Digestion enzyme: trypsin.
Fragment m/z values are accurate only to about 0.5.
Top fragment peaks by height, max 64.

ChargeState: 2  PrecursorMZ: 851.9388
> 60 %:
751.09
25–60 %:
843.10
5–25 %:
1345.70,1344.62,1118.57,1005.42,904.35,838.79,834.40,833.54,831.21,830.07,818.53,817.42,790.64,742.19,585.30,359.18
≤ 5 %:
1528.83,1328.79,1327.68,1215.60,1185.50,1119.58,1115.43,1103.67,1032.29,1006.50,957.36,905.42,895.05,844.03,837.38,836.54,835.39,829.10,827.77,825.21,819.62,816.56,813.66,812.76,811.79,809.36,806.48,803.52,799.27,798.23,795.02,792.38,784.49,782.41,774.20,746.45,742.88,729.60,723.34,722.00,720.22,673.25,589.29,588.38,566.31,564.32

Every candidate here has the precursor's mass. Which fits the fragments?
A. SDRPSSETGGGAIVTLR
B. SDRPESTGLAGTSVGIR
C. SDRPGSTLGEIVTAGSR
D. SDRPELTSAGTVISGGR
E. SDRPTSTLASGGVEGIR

SDRPELTSAGTVISGGR, candidate D. How many b and y ions match? 8 for A, 8 for B, 6 for C, 16 for D and 6 for E.

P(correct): 99%
Ions assigned:
| m/z | ion |
|---|---|
| 585.30 | b5 |
| 588.38 | y6 |
| 742.19 | y15-H2O++ |
| 746.45 | y8 |
| 751.09 | y15++ |
| 782.41 | b7-NH3 |
| 817.42 | y9 |
| 843.10 | precursor-H2O++ |
| 904.35 | y10 |
| 905.42 | y10 13C |
| 957.36 | b9 |
| 1005.42 | y11 |
| 1006.50 | y11 13C |
| 1115.43 | b11 |
| 1118.57 | y12 |
| 1119.58 | y12 13C |
| 1344.62 | y14 |
| 1345.70 | y14 13C |
| 1528.83 | b16 |